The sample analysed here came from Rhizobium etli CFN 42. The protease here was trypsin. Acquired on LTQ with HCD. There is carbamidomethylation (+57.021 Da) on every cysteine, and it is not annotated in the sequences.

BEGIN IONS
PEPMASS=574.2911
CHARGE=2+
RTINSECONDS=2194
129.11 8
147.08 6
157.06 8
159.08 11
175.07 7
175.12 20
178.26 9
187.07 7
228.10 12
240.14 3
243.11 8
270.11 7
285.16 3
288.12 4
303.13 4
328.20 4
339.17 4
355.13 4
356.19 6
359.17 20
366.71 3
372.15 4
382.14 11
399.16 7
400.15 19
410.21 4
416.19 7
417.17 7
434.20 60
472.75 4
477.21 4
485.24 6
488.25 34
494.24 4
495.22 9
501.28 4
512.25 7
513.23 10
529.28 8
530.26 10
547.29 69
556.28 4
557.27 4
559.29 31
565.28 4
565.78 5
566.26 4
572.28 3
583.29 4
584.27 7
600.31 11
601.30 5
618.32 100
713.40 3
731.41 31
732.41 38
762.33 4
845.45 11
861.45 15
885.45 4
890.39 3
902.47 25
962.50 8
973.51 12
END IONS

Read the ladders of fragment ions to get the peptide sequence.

The neutral mass of the precursor (m/z 574.2911, 2+) is 1146.568 Da.

Stepping through the y ions from the C-terminus, beginning from water plus a proton (19.018):
y1 175.12: +156.10 = R
y? 434.20: +259.08 = a gap that fits C(+57.02) + V, or M + Q (order open)
y? 547.29: +113.09 = L/I
y? 618.32: +71.03 = A
y? 731.41: +113.09 = L/I
y? 845.45: +114.04 = N
y? 902.47: +57.02 = G
y? 973.51: +71.04 = A
MH+ minus the last y ion: 174.06 = maybe S + S

Starting from a proton (1.007), the b series reads from the N-terminus:
b2 175.07: +174.06 = maybe S + S
b? 303.13: +128.06 = a gap that fits Q, or A + G (order open)
b? 417.17: +114.04 = N
b? 530.26: +113.09 = L/I
b? 601.30: +71.04 = A

Partial sequence: {174.06}AGNLAL{259.08}R. L = Leu or Ile.

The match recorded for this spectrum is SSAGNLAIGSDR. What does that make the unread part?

174.06: SS, 174.064 by calculation
259.08: GSD, 259.080 by calculation
Peptide mass: 1146.563 Da (calculated).

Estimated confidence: high
Annotated peaks:
- a2, 147.08
- b2-H2O, 157.06
- int SA, 159.08
- b2, 175.07
- y1, 175.12
- b3-H2O, 228.10
- int AGN, 243.11
- int GNL, 285.16
- b4, 303.13
- int AGNL, 356.19
- y3-H2O, 359.17
- b5-H2O, 399.16
- b5-NH3, 400.15
- y4-H2O, 416.19
- b5, 417.17
- y4, 434.20
- b6-H2O, 512.25
- b6-NH3, 513.23
- y5-H2O, 529.28
- b6, 530.26
- y5, 547.29
- p-NH3²⁺, 565.78
- b7-H2O, 583.29
- b7-NH3, 584.27
- y6-H2O, 600.31
- b7, 601.30
- y6, 618.32
- y7-H2O, 713.40
- y7, 731.41
- y8, 845.45
- y9-NH3, 885.45
- y9, 902.47
- y10, 973.51